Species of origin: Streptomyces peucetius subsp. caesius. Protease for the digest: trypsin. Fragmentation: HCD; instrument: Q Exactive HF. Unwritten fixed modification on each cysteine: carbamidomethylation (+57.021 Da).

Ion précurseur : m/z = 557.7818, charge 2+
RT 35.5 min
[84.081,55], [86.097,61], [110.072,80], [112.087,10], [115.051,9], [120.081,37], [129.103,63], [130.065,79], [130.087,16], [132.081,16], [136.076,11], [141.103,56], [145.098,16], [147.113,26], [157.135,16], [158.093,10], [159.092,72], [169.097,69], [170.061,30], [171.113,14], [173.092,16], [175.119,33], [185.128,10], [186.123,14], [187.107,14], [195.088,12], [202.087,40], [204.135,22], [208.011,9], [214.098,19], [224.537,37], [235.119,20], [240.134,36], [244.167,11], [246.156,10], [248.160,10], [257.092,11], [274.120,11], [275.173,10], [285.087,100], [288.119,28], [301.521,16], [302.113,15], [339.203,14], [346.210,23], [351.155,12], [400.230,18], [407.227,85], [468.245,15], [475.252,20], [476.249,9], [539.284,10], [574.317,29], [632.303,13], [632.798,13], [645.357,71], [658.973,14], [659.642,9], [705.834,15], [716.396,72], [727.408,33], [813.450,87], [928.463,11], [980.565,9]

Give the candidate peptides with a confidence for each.
WDPAAVEAAGK
Estimated confidence: almost certain

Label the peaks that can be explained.
m/z 84.08: imm K-NH3
m/z 129.10: y1-H2O
m/z 130.09: y1-NH3
m/z 147.11: y1
m/z 159.09: imm W
m/z 186.12: y2-H2O
m/z 187.11: y2-NH3
m/z 204.14: y2
m/z 240.13: internal PAA
m/z 274.12: a2
m/z 275.17: y3
m/z 302.11: b2
m/z 339.20: internal PAAV
m/z 346.21: y4
m/z 407.23: y9²⁺
m/z 468.25: internal PAAVE
m/z 475.25: y5
m/z 539.28: internal PAAVEA
m/z 574.32: y6
m/z 645.36: y7
m/z 716.40: y8
m/z 813.45: y9
m/z 928.46: y10

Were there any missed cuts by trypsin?
Zero.